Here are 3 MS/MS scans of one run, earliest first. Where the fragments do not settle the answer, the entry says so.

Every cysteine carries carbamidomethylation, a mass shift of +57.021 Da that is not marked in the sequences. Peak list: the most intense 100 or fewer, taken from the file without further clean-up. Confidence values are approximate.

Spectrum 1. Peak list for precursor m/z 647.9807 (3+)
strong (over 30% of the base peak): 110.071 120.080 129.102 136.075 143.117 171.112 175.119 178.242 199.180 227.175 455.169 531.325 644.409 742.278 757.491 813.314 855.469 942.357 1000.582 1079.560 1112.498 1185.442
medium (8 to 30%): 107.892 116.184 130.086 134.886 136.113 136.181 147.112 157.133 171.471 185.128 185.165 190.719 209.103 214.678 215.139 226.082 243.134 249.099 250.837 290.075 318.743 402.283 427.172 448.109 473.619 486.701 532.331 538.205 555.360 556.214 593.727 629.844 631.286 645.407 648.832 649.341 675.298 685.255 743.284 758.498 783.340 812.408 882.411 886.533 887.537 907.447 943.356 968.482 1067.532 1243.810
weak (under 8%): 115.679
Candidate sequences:
  HN(-nh3)GYTEGAENELIEKVR 70%
Fragment annotation:
- 110.071: imm(H)
- 136.075: imm(Y)
- 175.119: y1
- 199.180: int LI-CO
- 215.139: int EL-CO
- 227.175: int LI
- 243.134: int EL
- 402.283: y3
- 427.172: a4
- 455.169: b4
- 531.325: y4
- 532.331: y4 iso1
- 538.205: b5-H2O
- 556.214: b5
- 644.409: y5
- 645.407: y5 iso1
- 685.255: b6
- 742.278: b7
- 743.284: b7 iso1
- 757.491: y6
- 758.498: y6 iso1
- 813.314: b8
- 886.533: y7
- 887.537: y7 iso1
- 942.357: b9
- 943.356: b9 iso1
- 1000.582: y8
- 1185.442: b11

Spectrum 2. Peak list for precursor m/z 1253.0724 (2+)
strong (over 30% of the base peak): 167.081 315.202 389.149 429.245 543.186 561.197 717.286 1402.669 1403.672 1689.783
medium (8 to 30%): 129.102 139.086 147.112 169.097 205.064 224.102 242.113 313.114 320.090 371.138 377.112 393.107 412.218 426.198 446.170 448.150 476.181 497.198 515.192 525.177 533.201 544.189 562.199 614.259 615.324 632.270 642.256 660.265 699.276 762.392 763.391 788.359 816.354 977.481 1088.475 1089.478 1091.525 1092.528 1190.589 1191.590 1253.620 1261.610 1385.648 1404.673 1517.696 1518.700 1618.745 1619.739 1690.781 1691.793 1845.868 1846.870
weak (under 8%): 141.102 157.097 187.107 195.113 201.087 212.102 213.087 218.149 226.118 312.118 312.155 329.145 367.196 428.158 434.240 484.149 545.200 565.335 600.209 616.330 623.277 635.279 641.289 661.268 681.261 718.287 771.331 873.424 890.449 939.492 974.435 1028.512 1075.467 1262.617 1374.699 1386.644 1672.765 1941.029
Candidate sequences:
  (ac)-AAGM(ox)GDVGVATDPDVNSQFWNPAK 80%
Fragment annotation:
- 129.102: y1-H2O
- 141.102: int PA-CO
- 147.112: y1
- 157.097: a2
- 167.081: b2-H2O
- 169.097: int PA
- 205.064: int GM(ox)
- 212.102: int NP
- 213.087: int DP
- 218.149: y2
- 224.102: b3-H2O
- 242.113: b3
- 312.155: int PDV
- 315.202: y3
- 320.090: int M(ox)GD
- 329.145: int DVN
- 371.138: b4-H2O
- 377.112: int GM(ox)GD
- 389.149: b4
- 412.218: y4-NH3
- 426.198: int PDVN
- 428.158: b5-H2O
- 429.245: y4
- 446.170: b5
- 497.198: b6-CH4SO
- 533.201: a6
- 543.186: b6-H2O
- 544.189: b6-H2O iso1
- 561.197: b6
- 562.199: b6 iso1
- 615.324: y5
- 616.330: y5 iso1
- 632.270: a7
- 641.289: int PDVNSQ
- 642.256: b7-H2O
- 660.265: b7
- 661.268: b7 iso1
- 699.276: b8-H2O
- 717.286: b8
- 718.287: b8 iso1
- 762.392: y6
- 763.391: y6 iso1
- 788.359: a9
- 816.354: b9
- 873.424: y7-NH3
- 890.449: y7
- 977.481: y8
- 1091.525: y9
- 1092.528: y9 iso1
- 1190.589: y10
- 1191.590: y10 iso1
- 1385.648: y12-NH3
- 1386.644: y12-NH3 iso1
- 1402.669: y12
- 1403.672: y12 iso1
- 1404.673: y12 iso2
- 1517.696: y13
- 1518.700: y13 iso1
- 1618.745: y14
- 1619.739: y14 iso1
- 1672.765: y15-NH3
- 1689.783: y15
- 1690.781: y15 iso1
- 1691.793: y15 iso2
- 1845.868: y17
- 1846.870: y17 iso1

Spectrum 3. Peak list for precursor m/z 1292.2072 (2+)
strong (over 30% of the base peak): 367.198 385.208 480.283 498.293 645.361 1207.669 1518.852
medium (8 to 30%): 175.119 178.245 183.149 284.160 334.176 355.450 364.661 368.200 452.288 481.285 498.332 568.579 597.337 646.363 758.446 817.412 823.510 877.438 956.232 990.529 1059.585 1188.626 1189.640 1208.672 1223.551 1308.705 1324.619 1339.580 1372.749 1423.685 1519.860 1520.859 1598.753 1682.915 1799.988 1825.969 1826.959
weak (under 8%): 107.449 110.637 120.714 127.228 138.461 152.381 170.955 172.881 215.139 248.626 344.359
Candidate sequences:
  (ac)-AGLTLFLGSYPITPATDILHELAK 40%
Fragment annotation:
- 215.139: int LT
- 284.160: b3
- 367.198: b4-H2O
- 368.200: b4-H2O iso1
- 385.208: b4
- 480.283: b5-H2O
- 481.285: b5-H2O iso1
- 498.293: b5
- 597.337: y5
- 645.361: b6
- 646.363: b6 iso1
- 758.446: b7
- 823.510: y7
- 1207.669: y11
- 1208.672: y11 iso1
- 1308.705: y12
- 1518.852: y14
- 1519.860: y14 iso1
- 1520.859: y14 iso2
- 1825.969: y17
- 1826.959: y17 iso1

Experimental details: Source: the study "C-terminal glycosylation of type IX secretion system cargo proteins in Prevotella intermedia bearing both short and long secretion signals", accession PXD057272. The sample material stems from Prevotella intermedia ATCC 25611 = DSM 20706. The study characterises C-terminal glycosylation and signal cleavage of type IX secretion system cargo proteins in Prevotella intermedia, which carry short or long C-terminal signal domains. Membrane and outer membrane vesicle fractions were partially deglycosylated, separated by SDS-PAGE into gel segments and analysed by LC-MS/MS; culture fluid proteins below 10 kDa were analysed to locate cleavage sites. Conditions of this sample: strain: ATCC 25611; medium: brain-heart infusion and tryptic soy broth with hemin, vitamin K and cysteine; time: 24 h growth. Digest: trypsin. Recorded on Orbitrap Fusion Lumos.